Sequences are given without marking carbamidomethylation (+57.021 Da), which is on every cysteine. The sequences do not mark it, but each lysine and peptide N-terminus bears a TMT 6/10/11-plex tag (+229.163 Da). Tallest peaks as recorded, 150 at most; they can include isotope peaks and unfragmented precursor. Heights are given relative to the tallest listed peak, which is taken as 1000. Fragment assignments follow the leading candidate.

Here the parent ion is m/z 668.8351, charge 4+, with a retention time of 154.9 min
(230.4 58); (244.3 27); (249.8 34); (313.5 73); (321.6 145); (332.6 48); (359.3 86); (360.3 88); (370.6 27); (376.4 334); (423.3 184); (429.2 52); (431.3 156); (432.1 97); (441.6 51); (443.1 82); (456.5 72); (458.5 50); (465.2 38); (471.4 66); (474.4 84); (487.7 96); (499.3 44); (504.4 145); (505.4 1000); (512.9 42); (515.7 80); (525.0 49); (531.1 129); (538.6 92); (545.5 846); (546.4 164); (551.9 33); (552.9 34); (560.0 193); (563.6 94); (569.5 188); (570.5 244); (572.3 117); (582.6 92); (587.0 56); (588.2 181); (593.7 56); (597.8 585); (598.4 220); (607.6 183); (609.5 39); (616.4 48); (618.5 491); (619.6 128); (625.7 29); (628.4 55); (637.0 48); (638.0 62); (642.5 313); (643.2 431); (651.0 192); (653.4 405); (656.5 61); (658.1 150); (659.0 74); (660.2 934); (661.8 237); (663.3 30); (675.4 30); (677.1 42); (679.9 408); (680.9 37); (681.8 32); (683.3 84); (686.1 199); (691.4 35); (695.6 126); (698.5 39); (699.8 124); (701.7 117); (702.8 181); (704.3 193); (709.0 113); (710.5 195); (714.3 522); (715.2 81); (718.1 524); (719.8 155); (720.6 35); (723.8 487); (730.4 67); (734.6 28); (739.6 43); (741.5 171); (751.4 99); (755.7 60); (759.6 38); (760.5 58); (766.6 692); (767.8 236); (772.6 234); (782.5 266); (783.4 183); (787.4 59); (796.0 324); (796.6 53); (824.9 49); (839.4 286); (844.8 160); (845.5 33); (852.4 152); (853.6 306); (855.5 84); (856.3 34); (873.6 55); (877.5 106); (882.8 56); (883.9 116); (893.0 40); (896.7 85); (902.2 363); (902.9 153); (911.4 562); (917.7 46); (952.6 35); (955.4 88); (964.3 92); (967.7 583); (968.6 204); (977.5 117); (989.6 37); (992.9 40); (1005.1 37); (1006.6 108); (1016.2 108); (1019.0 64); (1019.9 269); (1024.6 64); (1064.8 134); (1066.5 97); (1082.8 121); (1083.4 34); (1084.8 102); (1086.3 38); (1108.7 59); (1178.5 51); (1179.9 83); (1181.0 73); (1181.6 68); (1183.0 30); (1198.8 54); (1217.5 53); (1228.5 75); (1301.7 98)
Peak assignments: y1 +K at 376.4; y2 +E at 505.4; y3 +L at 618.5; y4²⁺ +T at 360.3; y5 +Y at 882.8; y9²⁺ at 695.6; y12²⁺ +GGS at 796.0; y13²⁺ +D at 853.6; y14²⁺ +D at 911.4; y15²⁺ +L at 967.7; y16²⁺ +P at 1016.2; y17²⁺ +P at 1064.8; b2 +WE at 545.5; b4 +PP at 739.6; b7 +LDD at 1082.8; b12²⁺ at 782.5; b15²⁺ +INY at 977.5; b17²⁺ +TL at 1084.8; y1-NH3 at 359.3; b3 or b10²⁺ at 642.5; b2 M+1 at 546.4; y3 M+1 at 619.6
Best candidate: WEPPLDDGGSEIINYTLEK, carrying a calcium ion in place of two protons (+37.947 Da) at an undetermined site
P(correct): 90%
Also possible: none found
Protein match: Titin (Ttn, A2ASS6) | Protein's organism: Mus musculus | Measured neutral mass: 2671.311 Da

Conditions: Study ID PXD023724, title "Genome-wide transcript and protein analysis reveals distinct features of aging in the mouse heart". Derived from Mus musculus. The sample: strain: Diversity Outbred; material: heart; mixed in run: 10 mice of ages 6, 12 and 18 months, both sexes. Proteolysis was carried out with trypsin. Fragmentation was carried out by CID, with Orbitrap Fusion as the instrument. The fragment scans are low resolution (about ±0.5 m/z).